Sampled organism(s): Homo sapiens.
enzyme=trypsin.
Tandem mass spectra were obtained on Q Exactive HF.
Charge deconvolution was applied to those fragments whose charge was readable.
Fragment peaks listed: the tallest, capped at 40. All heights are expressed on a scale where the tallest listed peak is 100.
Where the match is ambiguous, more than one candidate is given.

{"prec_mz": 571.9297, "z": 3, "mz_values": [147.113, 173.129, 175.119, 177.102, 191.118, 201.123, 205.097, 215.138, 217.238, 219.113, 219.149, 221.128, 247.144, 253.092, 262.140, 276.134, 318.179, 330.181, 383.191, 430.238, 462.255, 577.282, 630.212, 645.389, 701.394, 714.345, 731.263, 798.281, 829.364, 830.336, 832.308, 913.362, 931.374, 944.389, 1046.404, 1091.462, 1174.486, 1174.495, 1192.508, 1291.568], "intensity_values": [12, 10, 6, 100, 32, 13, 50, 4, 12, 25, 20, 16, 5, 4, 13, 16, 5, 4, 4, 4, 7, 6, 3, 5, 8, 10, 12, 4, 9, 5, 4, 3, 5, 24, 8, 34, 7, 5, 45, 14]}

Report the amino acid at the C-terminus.
That is lysine (K).

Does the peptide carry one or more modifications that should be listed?
No, none.

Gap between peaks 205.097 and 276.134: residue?
Difference 71.037, in line with alanine (A) (residue mass 71.037).

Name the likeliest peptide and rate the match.
GFAFVTFDDHDTVDK
Confidence in the match: 99%

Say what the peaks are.
147.113  y1+
173.129  int. VT-CO
177.102  a2+
191.118  int. FA-CO
201.123  int. VT
205.097  b2+
219.113  int. FA
219.149  int. FV-CO
247.144  int. FV
253.092  int. DH
262.140  y2+
276.134  b3+
318.179  int. AFV
462.255  y4+
577.282  y5+
714.345  y6+
829.364  y7+
944.389  y8+
1091.462  y9+
1174.495  y10-H2O+
1192.508  y10+
1291.568  y11+

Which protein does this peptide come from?
Heterogeneous nuclear ribonucleoprotein A3 (HNRNPA3, P51991), residues 168 to 182.

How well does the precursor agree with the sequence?
Error -0.6 ppm vs. calculated m/z 571.9300.

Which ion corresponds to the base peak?
The peak at m/z 177.102 is assigned to a2+, which represents the first 2 residues (GF), charge 1+, minus CO.

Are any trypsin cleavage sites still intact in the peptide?
None were missed.